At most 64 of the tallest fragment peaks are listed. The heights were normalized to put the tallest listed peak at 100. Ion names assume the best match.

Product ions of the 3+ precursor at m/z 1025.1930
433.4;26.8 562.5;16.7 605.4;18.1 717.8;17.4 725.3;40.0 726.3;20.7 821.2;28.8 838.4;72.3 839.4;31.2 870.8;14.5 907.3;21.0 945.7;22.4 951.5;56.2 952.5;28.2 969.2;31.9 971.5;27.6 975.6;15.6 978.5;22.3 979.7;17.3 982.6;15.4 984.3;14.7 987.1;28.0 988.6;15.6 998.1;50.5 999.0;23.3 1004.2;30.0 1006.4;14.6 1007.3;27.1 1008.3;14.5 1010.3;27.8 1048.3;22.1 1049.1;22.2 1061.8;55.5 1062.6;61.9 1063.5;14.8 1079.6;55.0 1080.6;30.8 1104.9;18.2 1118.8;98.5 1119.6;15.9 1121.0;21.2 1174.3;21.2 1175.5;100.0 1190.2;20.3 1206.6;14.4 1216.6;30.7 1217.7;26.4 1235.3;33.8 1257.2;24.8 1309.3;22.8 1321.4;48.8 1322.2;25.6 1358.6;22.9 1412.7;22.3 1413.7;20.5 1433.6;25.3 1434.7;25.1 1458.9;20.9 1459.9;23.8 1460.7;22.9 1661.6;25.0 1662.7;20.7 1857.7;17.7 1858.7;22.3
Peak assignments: 433.4 y2 +GK[TMT6plex]; 725.3 y4 +YE; 838.4 y5 +L; 951.5 y6 +I; 1079.6 y7 +Q; 1216.6 y8 +H; 1412.7 y10 +PV; 821.2 y11²⁺ +C[Nethylmaleimide]; 1048.3 y14²⁺ +C[Nethylmaleimide]QV; 1235.3 y19²⁺; 1358.6 y21²⁺ +VF; 605.4 b3 +[TMT6plex]-EVF; 907.3 b7; 978.5 b8 +A; 1433.6 b11 +C[Nethylmaleimide]QV; 717.8 b11²⁺; 1661.6 b12 +C[Nethylmaleimide]; 998.1 b15²⁺ +PVH; 1061.8 b16²⁺ +Q; 1118.8 b17²⁺ +I; 1175.5 b18²⁺ +L; 1321.4 b20²⁺ +YE; 870.8 y12²⁺ or b13-H2O²⁺; 1206.6 b9 or y18²⁺; 726.3 y4 13C; 839.4 y5 13C; 952.5 y6 13C; 1080.6 y7 13C; 1217.7 y8 13C; 1413.7 y10 13C; 1434.7 b11 13C; 1662.7 b12 13C
Putative peptide: [TMT6plex]-EVFGSGTAC[Nethylmaleimide]QVC[Nethylmaleimide]PVHQILYEGK[TMT6plex]
Confidence: 0.99
Mods: a TMT 6/10/11-plex tag on the N-terminus, N-ethylmaleimide on C9, N-ethylmaleimide on C12 and a TMT 6/10/11-plex tag on K22
Precursor mass error: +3.8 ppm
Bond coverage: 12 of 21
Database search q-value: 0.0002
Source protein: Branched-chain-amino-acid aminotransferase, mitochondrial (Bcat2, O35855)
Protein's organism: Mus musculus
Neutral mass: 3072.557 Da

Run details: Taxonomy: Mus musculus. Digest: trypsin. Setup: LTQ Orbitrap Velos, CID. Fragment tolerance: 0.5 m/z.